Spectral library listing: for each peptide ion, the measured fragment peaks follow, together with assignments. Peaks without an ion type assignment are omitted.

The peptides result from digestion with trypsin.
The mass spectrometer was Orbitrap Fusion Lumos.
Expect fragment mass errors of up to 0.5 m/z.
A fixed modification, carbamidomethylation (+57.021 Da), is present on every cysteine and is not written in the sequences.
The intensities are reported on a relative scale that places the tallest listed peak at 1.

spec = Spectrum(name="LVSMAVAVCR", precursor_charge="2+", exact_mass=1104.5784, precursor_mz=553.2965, masses=[175.2, 185.2, 213.2, 272.1, 282.2, 300.2, 318.1, 335.2, 403.2, 417.2, 434.2, 505.2, 604.3, 605.1, 675.3, 676.2, 806.3, 893.4], heights=[0.05, 0.61, 0.21, 0.02, 0.09, 0.12, 0.08, 0.03, 0.03, 0.05, 0.08, 0.25, 0.30, 0.02, 0.40, 0.02, 0.16, 1.00], ann=["y1", "a2", "b2", "a3", "b3-H2O", "b3", "y2-NH3", "y2", "a4", "y3-NH3", "y3", "y4", "y5", "y5 isotope", "y6", "y6 isotope", "y7", "y8"])
ID confidence: 99%

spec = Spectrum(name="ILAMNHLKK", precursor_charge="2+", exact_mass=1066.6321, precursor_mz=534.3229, masses=[110.1, 129.1, 147.1, 199.2, 227.2, 298.2, 388.4, 421.2, 477.8, 639.3, 680.3, 770.5, 793.4, 824.4, 841.4, 954.5], heights=[0.07, 0.16, 0.19, 0.87, 0.45, 0.13, 0.08, 0.10, 0.34, 0.19, 0.08, 0.31, 0.08, 0.14, 1.00, 0.11], ann=["imm H", "y1-H2O", "y1", "a2", "b2", "b3", "y3", "y7++", "y8++", "y5", "b6", "y6", "b7", "y7-NH3", "y7", "y8"])
ID confidence: 99%

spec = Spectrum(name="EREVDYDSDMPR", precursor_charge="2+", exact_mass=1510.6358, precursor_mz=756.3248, masses=[104.1, 175.1, 255.1, 269.1, 272.2, 387.1, 403.2, 415.2, 605.3, 611.2, 629.3, 720.2, 792.3, 883.4], heights=[0.06, 0.35, 0.29, 0.22, 0.14, 0.06, 1.00, 0.05, 0.35, 0.14, 0.33, 0.05, 0.07, 0.13], ann=["imm M", "y1", "y2-NH3", "b2-NH3", "y2", "a3", "y3", "b3", "y5", "b5-H2O", "b5", "y6", "b6", "y7"])
ID confidence: 99%

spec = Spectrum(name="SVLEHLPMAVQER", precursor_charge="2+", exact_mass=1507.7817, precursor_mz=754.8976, masses=[110.1, 159.2, 175.1, 187.1, 300.2, 429.3, 538.3, 566.3, 651.4, 661.3, 679.3, 680.4, 813.4, 830.4, 943.5], heights=[0.22, 0.17, 0.14, 0.18, 0.12, 0.05, 0.17, 0.20, 0.05, 0.05, 0.12, 0.07, 0.05, 1.00, 0.13], ann=["imm H", "a2", "y1", "b2", "b3", "b4", "a5", "b5", "a6", "b6-H2O", "b6", "b6 isotope", "y7-NH3", "y7", "y8"])
ID confidence: 99%

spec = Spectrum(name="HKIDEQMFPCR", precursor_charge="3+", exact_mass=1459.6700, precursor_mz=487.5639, masses=[104.0, 110.0, 120.1, 175.2, 216.9, 251.1, 266.2, 290.3, 318.2, 335.3, 415.2, 432.2, 494.2, 562.3, 579.3, 605.3, 606.3, 710.3, 751.4], heights=[0.09, 0.22, 0.56, 0.19, 0.31, 0.06, 0.09, 0.07, 0.07, 0.11, 0.20, 1.00, 0.10, 0.06, 0.51, 0.09, 0.10, 0.25, 0.10], ann=["imm M", "imm H", "imm F", "y1", "y3++", "b6+++", "b2", "y4++", "y2-NH3", "y2", "y3-NH3", "y3", "b4", "y4-NH3", "y4", "b5-H2O", "b5-NH3", "y5", "b6"])
ID confidence: 99%